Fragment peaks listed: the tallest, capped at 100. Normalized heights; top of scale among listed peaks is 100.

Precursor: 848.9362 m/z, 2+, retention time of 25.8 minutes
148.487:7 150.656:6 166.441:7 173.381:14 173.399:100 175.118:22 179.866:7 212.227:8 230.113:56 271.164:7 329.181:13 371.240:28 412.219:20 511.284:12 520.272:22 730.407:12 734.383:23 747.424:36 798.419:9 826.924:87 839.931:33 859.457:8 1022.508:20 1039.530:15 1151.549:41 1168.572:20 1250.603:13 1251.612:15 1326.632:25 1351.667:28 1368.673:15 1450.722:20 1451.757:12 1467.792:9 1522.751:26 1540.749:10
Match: TQVTVEYEGYRPVR (prob. 99%)
Mods: none
Chemical formula: C75H117N21O24
Share of listed intensity explained: 57%
Bond coverage: 7 of 13
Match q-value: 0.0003
Source protein: S-adenosylmethionine synthase (metK, A0A0D8FST6)
Protein's organism: Ferrimicrobium acidiphilum
Residues whose order the peaks leave open: T1-Q2, T4-V5, Y7-E8, G9-R11, P12-V13
Fragment ions: 175.118 -> y1 | 371.240 -> y3 | 747.424 -> y6 | 1039.530 -> y8 | 520.272 -> y8 2+ | 1168.572 -> y9 | 734.383 -> y12 2+ | 230.113 -> b2 | 329.181 -> b3 | 1326.632 -> b11 | 1522.751 -> b13 | 1022.508 -> y8-NH3 | 1151.549 -> y9-NH3 | 1351.667 -> y11-NH3 | 1450.722 -> y12-NH3 | 412.219 -> b4-H2O | 511.284 -> b5-H2O | 839.931 -> precursor-H2O 2+

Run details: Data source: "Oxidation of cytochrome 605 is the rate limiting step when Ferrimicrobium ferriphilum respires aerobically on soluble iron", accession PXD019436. organism=Ferrimicrobium acidiphilum DSM 19497. Sample conditions: run type: fraction series; strain: DSM 19497; material: cells; fraction: basic reverse phase fraction 07. Digestion enzyme: trypsin. Acquired on Orbitrap Fusion with HCD.